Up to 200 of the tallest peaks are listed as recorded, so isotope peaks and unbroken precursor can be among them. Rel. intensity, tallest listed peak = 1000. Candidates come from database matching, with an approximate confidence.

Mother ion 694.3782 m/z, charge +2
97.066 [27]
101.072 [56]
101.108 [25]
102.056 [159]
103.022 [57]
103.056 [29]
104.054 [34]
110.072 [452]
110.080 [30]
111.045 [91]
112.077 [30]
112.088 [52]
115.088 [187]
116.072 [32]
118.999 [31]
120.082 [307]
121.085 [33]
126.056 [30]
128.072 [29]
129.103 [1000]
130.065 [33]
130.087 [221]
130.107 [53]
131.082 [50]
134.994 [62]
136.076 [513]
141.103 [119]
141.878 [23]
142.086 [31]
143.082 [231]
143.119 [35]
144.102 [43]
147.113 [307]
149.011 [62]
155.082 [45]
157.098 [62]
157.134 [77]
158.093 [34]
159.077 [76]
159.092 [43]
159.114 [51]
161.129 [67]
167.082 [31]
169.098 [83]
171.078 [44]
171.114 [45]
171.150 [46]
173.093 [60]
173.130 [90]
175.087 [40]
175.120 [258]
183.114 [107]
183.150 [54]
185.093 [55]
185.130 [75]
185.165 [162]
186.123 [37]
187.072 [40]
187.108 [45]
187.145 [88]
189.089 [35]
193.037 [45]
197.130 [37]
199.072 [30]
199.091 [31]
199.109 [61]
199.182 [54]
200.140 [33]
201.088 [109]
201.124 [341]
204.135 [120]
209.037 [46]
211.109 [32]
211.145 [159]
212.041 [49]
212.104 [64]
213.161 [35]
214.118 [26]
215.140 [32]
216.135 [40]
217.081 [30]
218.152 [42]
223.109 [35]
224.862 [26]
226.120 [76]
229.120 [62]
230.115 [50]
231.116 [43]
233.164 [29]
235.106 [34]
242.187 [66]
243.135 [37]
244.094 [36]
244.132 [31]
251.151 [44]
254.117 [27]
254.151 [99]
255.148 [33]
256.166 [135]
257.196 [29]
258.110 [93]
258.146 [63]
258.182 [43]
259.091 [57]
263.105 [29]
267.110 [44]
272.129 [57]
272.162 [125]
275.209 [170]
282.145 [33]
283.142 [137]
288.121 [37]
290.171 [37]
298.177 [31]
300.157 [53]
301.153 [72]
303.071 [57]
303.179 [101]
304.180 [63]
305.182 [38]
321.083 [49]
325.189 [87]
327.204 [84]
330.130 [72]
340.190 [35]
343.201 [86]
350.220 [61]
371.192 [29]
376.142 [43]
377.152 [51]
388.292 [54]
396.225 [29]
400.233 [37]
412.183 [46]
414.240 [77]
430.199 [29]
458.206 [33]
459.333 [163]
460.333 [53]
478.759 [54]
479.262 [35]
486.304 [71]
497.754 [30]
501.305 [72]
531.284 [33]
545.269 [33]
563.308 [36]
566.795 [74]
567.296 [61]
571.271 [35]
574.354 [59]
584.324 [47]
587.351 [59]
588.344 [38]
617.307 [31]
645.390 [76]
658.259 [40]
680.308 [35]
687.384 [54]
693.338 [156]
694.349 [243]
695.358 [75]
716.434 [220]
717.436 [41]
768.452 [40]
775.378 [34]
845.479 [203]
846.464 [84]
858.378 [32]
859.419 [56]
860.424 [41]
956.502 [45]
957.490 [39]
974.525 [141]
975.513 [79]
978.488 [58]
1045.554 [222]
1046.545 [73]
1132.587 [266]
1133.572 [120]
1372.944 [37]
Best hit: AALSAEEAADALKK
ID confidence: confident
Precursor mass error: +4.6 ppm
Backbone bonds with an ion: 12 of 13
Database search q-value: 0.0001
Assignments:
147.11	y1
275.21	y2
388.29	y3
459.33	y4
574.35	y5
645.39	y6
716.43	y7
845.48	y8
974.53	y9
1045.55	y10
1132.59	y11
566.80	y11^2
143.08	b2
256.17	b3
343.20	b4
414.24	b5
129.10	y1-H2O
130.09	y1-NH3
258.18	y2-NH3
956.50	y9-H2O
957.49	y9-NH3
478.76	y9-H2O^2
325.19	b4-H2O
396.23	b5-H2O
115.09	a2
254.15	internal ALS-H2O
258.11	internal AAD
272.16	internal ALS
288.12	internal SAE
300.16	internal DAL
330.13	internal AEE
371.19	internal ADAL
101.11	imm(K)
102.06	imm(E)
130.11	y1-H2O iso1
460.33	y4 iso1
479.26	y9-H2O^2 iso1
567.30	y11^2 iso1
717.44	y7 iso1

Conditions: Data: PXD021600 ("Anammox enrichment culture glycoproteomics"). Species in the dataset: Candidatus Kuenenia stuttgartensis and Candidatus Brocadia sapporoensis. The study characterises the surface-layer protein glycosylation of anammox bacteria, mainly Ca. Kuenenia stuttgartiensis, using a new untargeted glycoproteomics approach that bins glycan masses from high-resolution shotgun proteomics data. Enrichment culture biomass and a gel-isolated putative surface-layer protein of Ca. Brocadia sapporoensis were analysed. Sample details: material: enrichment culture biomass. The enzyme used for digestion was trypsin. Setup: Q Exactive, HCD.